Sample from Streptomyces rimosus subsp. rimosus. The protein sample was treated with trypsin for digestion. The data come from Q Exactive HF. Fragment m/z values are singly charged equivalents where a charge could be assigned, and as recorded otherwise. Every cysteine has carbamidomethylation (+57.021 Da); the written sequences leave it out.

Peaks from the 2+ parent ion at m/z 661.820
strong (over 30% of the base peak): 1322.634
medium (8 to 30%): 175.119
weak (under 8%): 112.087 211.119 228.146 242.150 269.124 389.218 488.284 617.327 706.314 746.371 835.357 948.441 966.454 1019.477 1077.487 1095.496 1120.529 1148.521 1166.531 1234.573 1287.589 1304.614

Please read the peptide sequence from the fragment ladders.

At charge 2+, a precursor m/z of 661.820 gives a neutral mass of 1321.625 Da.

y-ion series, C-terminus onward, starting at 19.018 (water plus a proton):
y1 175.119: +156.101 = R
y? 488.284: +313.165 = an unread stretch
y? 617.327: +129.043 = E
y? 746.371: +129.044 = E
y? 966.454: +220.083 = possibly G + Y (order not shown)
y? 1095.496: +129.042 = E
From: last y ion; to: whole peptide (MH+); difference: 227.14 = possibly A + R, or L/I + N, or Q + V (order not shown)

Beginning at a proton (1.007), read the b ions from the N-terminus:
b2 228.146: +227.139 = possibly A + R, or L/I + N, or Q + V (order not shown)
b? 706.314: +478.168 = an unread stretch
b? 835.357: +129.043 = E
b? 948.441: +113.084 = L/I
b? 1019.477: +71.036 = A
b? 1148.521: +129.044 = E
End of the b ladder to MH+ - H2O: 156.10 = R

These singly charged ions give only part of the sequence: [227.139]E[220.083]EELAER. Leu and Ile weigh the same, so both are written L.

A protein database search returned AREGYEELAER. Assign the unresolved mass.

- AR: calculated 227.138, observed 227.139
- GY: calculated 220.085, observed 220.083
Its calculated mass is 1321.626 Da, and the precursor gives 1321.625.

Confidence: 99%
Ions assigned:
1322.634,prec
175.119,y1
1095.496,y9
835.357,b7
966.454,y8
1148.521,b10
211.119,b2-NH3
488.284,y4
1234.573,y10-NH3
948.441,b8
1120.529,a10
1019.477,b9
617.327,y5
746.371,y6
706.314,b6
228.146,b2
112.087,immonium R-NH3
1077.487,y9-H2O